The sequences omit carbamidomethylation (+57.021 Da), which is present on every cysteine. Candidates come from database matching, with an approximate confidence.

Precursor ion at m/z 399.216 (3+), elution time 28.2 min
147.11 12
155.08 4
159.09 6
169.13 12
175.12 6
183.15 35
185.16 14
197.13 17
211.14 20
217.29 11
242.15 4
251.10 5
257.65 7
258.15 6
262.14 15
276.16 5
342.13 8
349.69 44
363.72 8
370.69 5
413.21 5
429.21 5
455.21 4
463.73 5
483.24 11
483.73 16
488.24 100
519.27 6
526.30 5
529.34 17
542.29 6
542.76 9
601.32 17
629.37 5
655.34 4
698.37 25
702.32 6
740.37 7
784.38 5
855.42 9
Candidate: VLQAEELHEK (confidence 99%)
Modified residues: none; Calculated monoisotopic mass: 1194.6245 Da; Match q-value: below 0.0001; Order not shown by the fragments: V1-Q3
Peaks accounted for:
147.11 → y1
185.16 → a2
258.15 → y2-H2O
276.16 → y2
413.21 → y3
483.24 → y8-H2O²⁺
483.73 → y8-NH3²⁺
526.30 → y4
655.34 → y5
784.38 → y6
855.42 → y7

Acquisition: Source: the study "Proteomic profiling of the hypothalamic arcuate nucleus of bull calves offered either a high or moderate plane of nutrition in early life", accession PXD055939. Taxonomy: Bos taurus. Recorded for this sample: material: hypothalamic arcuate nucleus. Enzyme: trypsin. Instrument = Q Exactive HF; fragmentation = HCD.